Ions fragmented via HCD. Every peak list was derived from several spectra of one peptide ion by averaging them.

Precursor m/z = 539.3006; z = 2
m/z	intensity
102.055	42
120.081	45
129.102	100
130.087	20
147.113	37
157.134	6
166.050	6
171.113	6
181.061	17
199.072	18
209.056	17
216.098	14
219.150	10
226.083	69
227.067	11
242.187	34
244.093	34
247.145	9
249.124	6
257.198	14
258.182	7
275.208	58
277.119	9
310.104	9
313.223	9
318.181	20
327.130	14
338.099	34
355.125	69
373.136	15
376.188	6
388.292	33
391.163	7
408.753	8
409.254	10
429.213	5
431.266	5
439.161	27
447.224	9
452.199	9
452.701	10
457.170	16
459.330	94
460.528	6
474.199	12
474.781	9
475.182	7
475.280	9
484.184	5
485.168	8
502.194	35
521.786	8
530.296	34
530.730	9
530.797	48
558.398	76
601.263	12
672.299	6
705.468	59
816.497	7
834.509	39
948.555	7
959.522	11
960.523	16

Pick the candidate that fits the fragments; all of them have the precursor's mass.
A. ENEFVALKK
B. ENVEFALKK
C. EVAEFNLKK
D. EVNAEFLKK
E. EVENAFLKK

A.

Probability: 99%
Ions assigned: 147.113 y1, 275.208 y2, 388.292 y3, 459.330 y4, 558.398 y5, 705.468 y6, 834.509 y7, 948.555 y8, 474.781 y8^2+, 244.093 b2, 373.136 b3, 129.102 y1-H2O, 130.087 y1-NH3, 257.198 y2-H2O, 258.182 y2-NH3, 816.497 y7-H2O, 408.753 y7-H2O^2+, 226.083 b2-H2O, 227.067 b2-NH3, 355.125 b3-H2O, 502.194 b4-H2O, 601.263 b5-H2O, 672.299 b6-H2O, 102.055 a1, 216.098 a2, 530.296 precursor-H2O^2+, 171.113 internal-VA, 219.150 internal-FV-CO, 242.187 internal-LK, 247.145 internal-FV, 249.124 internal-EF-CO, 277.119 internal-EF, 313.223 internal-ALK, 318.181 internal-FVA, 376.188 internal-EFV, 391.163 internal-NEF, 431.266 internal-FVAL, 447.224 internal-EFVA, 120.081 immonium F, 475.280 y8^2+ iso1